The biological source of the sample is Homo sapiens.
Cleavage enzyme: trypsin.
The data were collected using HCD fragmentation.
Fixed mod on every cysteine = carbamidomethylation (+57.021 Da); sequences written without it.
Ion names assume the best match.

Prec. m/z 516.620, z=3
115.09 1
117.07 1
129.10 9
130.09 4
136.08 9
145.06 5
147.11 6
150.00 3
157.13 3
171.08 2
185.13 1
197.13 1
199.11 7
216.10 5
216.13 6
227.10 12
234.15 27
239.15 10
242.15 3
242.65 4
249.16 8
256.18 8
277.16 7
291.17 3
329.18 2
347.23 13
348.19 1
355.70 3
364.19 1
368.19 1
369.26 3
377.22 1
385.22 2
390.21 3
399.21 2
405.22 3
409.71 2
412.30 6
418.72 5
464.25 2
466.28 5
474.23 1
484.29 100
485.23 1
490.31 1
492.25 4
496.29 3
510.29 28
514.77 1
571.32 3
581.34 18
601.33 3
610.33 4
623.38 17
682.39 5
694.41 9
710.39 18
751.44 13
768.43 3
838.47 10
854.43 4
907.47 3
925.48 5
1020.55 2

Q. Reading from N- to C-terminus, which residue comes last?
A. K, lysine.

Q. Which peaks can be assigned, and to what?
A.
* 147.11 = y1 +K
* 234.15 = y2 +S
* 347.23 = y3 +I
* 510.29 = y4 +Y
* 623.38 = y5 +L
* 694.41 = y6 +A
* 751.44 = y7 +G
* 838.47 = y8 +S
* 256.18 = b2 +VR
* 369.26 = b3 +L
* 484.29 = b4 +D
* 242.65 = b4++
* 581.34 = b5 +P
* 291.17 = b5++
* 710.39 = b6 +Q[Deamidated]
* 355.70 = b6++
* 399.21 = b7++ +S
* 854.43 = b8 +G
* 925.48 = b9 +A
* 129.10 = y1-H2O
* 130.09 = y1-NH3
* 216.13 = y2-H2O
* 239.15 = b2-NH3
* 466.28 = b4-H2O
* 390.21 = b7-H2O++
* 418.72 = b8-H2O++
* 907.47 = b9-H2O
* 1020.55 = b10-H2O
* 682.39 = a6
* 117.07 = internal-SG-CO
* 145.06 = internal-SG
* 157.13 = internal-AL-CO
* 185.13 = internal-AL
* 199.11 = internal-PQ[Deamidated]-CO
* 216.10 = internal-SGA
* 227.10 = internal-PQ[Deamidated]
* 242.15 = internal-GAL
* 249.16 = internal-LY-CO
* 277.16 = internal-LY
* 329.18 = internal-SGAL
* 348.19 = internal-ALY
* 364.19 = internal-YIS
* 385.22 = internal-RLD
* 405.22 = internal-GALY
* 136.08 = immonium Y

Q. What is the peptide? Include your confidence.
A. VRLDPQ[Deamidated]SGALYISK
Assignment confidence: 0.99

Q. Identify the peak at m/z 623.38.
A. It is y5 at m/z 623.38: the last 5 residues (LYISK), charge 1+.

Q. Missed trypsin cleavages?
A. Yes: after R2 (1 in all).